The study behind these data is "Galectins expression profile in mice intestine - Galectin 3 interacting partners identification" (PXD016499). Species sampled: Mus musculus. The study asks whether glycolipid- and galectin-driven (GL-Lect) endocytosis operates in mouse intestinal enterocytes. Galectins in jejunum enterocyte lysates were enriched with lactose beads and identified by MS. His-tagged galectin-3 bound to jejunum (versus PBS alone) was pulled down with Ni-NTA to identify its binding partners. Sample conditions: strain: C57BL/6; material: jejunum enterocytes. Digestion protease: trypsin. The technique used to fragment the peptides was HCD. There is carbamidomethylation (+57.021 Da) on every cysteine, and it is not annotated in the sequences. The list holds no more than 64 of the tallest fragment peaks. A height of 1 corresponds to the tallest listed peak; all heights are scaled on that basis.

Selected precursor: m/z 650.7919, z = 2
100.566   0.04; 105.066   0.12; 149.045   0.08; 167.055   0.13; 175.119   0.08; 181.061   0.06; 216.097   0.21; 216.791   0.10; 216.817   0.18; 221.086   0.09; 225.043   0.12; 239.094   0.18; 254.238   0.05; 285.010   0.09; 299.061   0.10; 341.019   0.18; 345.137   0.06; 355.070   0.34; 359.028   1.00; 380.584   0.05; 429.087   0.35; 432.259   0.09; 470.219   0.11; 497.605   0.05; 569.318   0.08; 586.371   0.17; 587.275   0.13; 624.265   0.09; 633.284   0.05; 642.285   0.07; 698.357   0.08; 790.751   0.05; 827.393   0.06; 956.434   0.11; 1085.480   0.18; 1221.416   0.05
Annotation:
y1	175.119
y3	432.259
y4	569.318
y5	698.357
y6	827.393
y7	956.434
y8	1085.480
b2	216.097
b3	345.137
y7-NH3²⁺	470.219
parent-NH3²⁺	642.285
Candidate: SQEEEEHKER
P(correct): 99%
Chemical formula: C51H81N17O23; Share of listed intensity explained: 23%; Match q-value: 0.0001; Measured neutral mass: 1299.569 Da; Stretches of unproven order: S1-Q2, K8-E9